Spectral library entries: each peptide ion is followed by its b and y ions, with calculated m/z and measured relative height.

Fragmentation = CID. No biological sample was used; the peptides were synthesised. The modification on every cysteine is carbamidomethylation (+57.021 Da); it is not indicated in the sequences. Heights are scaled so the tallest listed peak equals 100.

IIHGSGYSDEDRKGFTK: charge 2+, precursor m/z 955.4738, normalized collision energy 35
- MZ = 364.234, y = 10, label = b3
- MZ = 395.229, y = 1, label = y3
- MZ = 421.256, y = 2, label = b4
- MZ = 452.250, y = 6, label = y4
- MZ = 508.288, y = 3, label = b5
- MZ = 565.309, y = 3, label = b6
- MZ = 580.345, y = 3, label = y5
- MZ = 701.833, y = 2, label = y12++
- MZ = 728.373, y = 9, label = b7
- MZ = 729.852, y = 5, label = b13++
- MZ = 736.446, y = 39, label = y6
- MZ = 745.350, y = 4, label = y13++
- MZ = 758.363, y = 1, label = b14++
- MZ = 773.860, y = 17, label = y14++
- MZ = 815.405, y = 5, label = b8
- MZ = 831.897, y = 14, label = b15++
- MZ = 842.390, y = 100, label = y15++
- MZ = 851.473, y = 9, label = y7
- MZ = 882.421, y = 22, label = b16++
- MZ = 898.932, y = 11, label = y16++
- MZ = 930.432, y = 23, label = b9
- MZ = 980.516, y = 22, label = y8
- MZ = 1059.474, y = 6, label = b10
- MZ = 1095.543, y = 5, label = y9
- MZ = 1174.501, y = 27, label = b11
- MZ = 1182.575, y = 11, label = y10
- MZ = 1330.602, y = 4, label = b12
- MZ = 1345.638, y = 6, label = y11
- MZ = 1402.660, y = 9, label = y12
- MZ = 1458.697, y = 8, label = b13
- MZ = 1489.692, y = 8, label = y13
- MZ = 1546.713, y = 19, label = y14
- MZ = 1683.772, y = 3, label = y15

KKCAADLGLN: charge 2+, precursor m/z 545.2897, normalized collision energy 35
- MZ = 246.145, y = 7, label = y2
- MZ = 257.197, y = 3, label = b2
- MZ = 303.166, y = 4, label = y3
- MZ = 337.668, y = 1, label = b6++
- MZ = 394.210, y = 9, label = b7++
- MZ = 416.250, y = 24, label = y4
- MZ = 417.228, y = 8, label = b3
- MZ = 422.721, y = 12, label = b8++
- MZ = 479.263, y = 100, label = b9++
- MZ = 481.242, y = 4, label = y9++
- MZ = 488.265, y = 15, label = b4
- MZ = 531.277, y = 6, label = y5
- MZ = 559.302, y = 12, label = b5
- MZ = 602.314, y = 3, label = y6
- MZ = 673.352, y = 3, label = y7
- MZ = 674.329, y = 51, label = b6
- MZ = 787.413, y = 20, label = b7
- MZ = 833.382, y = 4, label = y8
- MZ = 844.435, y = 21, label = b8
- MZ = 957.519, y = 27, label = b9
- MZ = 961.477, y = 9, label = y9

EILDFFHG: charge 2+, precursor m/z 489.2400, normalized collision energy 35
- MZ = 213.098, y = 6, label = y2
- MZ = 243.134, y = 8, label = b2
- MZ = 311.635, y = 15, label = y5++
- MZ = 356.218, y = 2, label = b3
- MZ = 360.167, y = 54, label = y3
- MZ = 368.177, y = 50, label = y6++
- MZ = 424.719, y = 2, label = y7++
- MZ = 471.245, y = 28, label = b4
- MZ = 507.235, y = 100, label = y4
- MZ = 622.262, y = 61, label = y5
- MZ = 735.346, y = 28, label = y6

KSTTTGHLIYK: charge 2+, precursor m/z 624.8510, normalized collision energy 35
- MZ = 216.134, y = 7, label = b2
- MZ = 310.176, y = 70, label = y2
- MZ = 317.182, y = 4, label = b3
- MZ = 357.182, y = 7, label = b7++
- MZ = 413.725, y = 24, label = b8++
- MZ = 416.240, y = 7, label = y7++
- MZ = 418.230, y = 4, label = b4
- MZ = 423.260, y = 24, label = y3
- MZ = 466.764, y = 15, label = y8++
- MZ = 470.267, y = 37, label = b9++
- MZ = 517.287, y = 70, label = y9++
- MZ = 519.277, y = 7, label = b5
- MZ = 536.344, y = 17, label = y4
- MZ = 551.798, y = 70, label = b10++
- MZ = 560.803, y = 93, label = y10++
- MZ = 576.299, y = 17, label = b6
- MZ = 673.403, y = 11, label = y5
- MZ = 713.358, y = 15, label = b7
- MZ = 730.425, y = 37, label = y6
- MZ = 826.442, y = 30, label = b8
- MZ = 831.472, y = 35, label = y7
- MZ = 932.520, y = 33, label = y8
- MZ = 939.526, y = 100, label = b9
- MZ = 1033.568, y = 52, label = y9
- MZ = 1102.589, y = 50, label = b10
- MZ = 1120.600, y = 87, label = y10

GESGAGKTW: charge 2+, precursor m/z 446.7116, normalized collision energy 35
- MZ = 187.071, y = 42, label = b2
- MZ = 205.097, y = 20, label = y1
- MZ = 274.103, y = 18, label = b3
- MZ = 306.145, y = 17, label = y2
- MZ = 331.125, y = 6, label = b4
- MZ = 344.667, y = 52, label = b8++
- MZ = 353.680, y = 50, label = y7++
- MZ = 402.162, y = 32, label = b5
- MZ = 418.201, y = 2, label = y8++
- MZ = 434.240, y = 6, label = y3
- MZ = 459.183, y = 3, label = b6
- MZ = 491.261, y = 73, label = y4
- MZ = 562.298, y = 22, label = y5
- MZ = 587.278, y = 14, label = b7
- MZ = 619.320, y = 37, label = y6
- MZ = 688.326, y = 41, label = b8
- MZ = 706.352, y = 100, label = y7

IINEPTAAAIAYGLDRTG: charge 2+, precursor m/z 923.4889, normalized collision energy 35
- MZ = 333.188, y = 5, label = y3
- MZ = 341.218, y = 6, label = b3
- MZ = 448.215, y = 8, label = y4
- MZ = 470.261, y = 14, label = b4
- MZ = 561.299, y = 6, label = y5
- MZ = 567.314, y = 3, label = b5
- MZ = 618.321, y = 51, label = y6
- MZ = 668.361, y = 2, label = b6
- MZ = 688.862, y = 16, label = y14++
- MZ = 739.398, y = 10, label = b7
- MZ = 753.383, y = 2, label = y15++
- MZ = 781.384, y = 50, label = y7
- MZ = 810.436, y = 34, label = b8
- MZ = 835.449, y = 23, label = b16++
- MZ = 852.421, y = 84, label = y8
- MZ = 866.947, y = 4, label = y17++
- MZ = 881.473, y = 20, label = b9
- MZ = 885.973, y = 21, label = b17++
- MZ = 965.505, y = 37, label = y9
- MZ = 994.557, y = 25, label = b10
- MZ = 1036.542, y = 45, label = y10
- MZ = 1065.594, y = 19, label = b11
- MZ = 1107.579, y = 38, label = y11
- MZ = 1178.616, y = 11, label = y12
- MZ = 1228.657, y = 21, label = b12
- MZ = 1279.664, y = 7, label = y13
- MZ = 1285.679, y = 4, label = b13
- MZ = 1376.717, y = 100, label = y14
- MZ = 1398.763, y = 6, label = b14
- MZ = 1505.759, y = 10, label = y15
- MZ = 1513.790, y = 3, label = b15
- MZ = 1619.802, y = 7, label = y16

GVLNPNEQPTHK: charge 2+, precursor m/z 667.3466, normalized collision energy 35
- MZ = 270.181, y = 6, label = b3
- MZ = 284.172, y = 2, label = y2
- MZ = 384.224, y = 9, label = b4
- MZ = 385.219, y = 2, label = y3
- MZ = 427.212, y = 2, label = y7++
- MZ = 475.738, y = 36, label = y8++
- MZ = 481.277, y = 1, label = b5
- MZ = 482.272, y = 31, label = y4
- MZ = 532.760, y = 57, label = y9++
- MZ = 589.302, y = 50, label = y10++
- MZ = 594.294, y = 4, label = b11++
- MZ = 595.320, y = 3, label = b6
- MZ = 610.331, y = 8, label = y5
- MZ = 638.836, y = 2, label = y11++
- MZ = 724.362, y = 5, label = b7
- MZ = 739.373, y = 5, label = y6
- MZ = 852.421, y = 14, label = b8
- MZ = 853.416, y = 8, label = y7
- MZ = 949.474, y = 3, label = b9
- MZ = 950.469, y = 100, label = y8
- MZ = 1050.521, y = 2, label = b10
- MZ = 1064.512, y = 18, label = y9
- MZ = 1177.596, y = 2, label = y10
- MZ = 1187.580, y = 6, label = b11

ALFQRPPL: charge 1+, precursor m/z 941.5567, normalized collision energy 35
- MZ = 326.207, y = 13, label = y3
- MZ = 332.197, y = 2, label = b3
- MZ = 460.255, y = 3, label = b4
- MZ = 482.309, y = 2, label = y4
- MZ = 610.367, y = 2, label = y5
- MZ = 616.357, y = 100, label = b5
- MZ = 713.409, y = 2, label = b6
- MZ = 757.436, y = 2, label = y6
- MZ = 810.462, y = 12, label = b7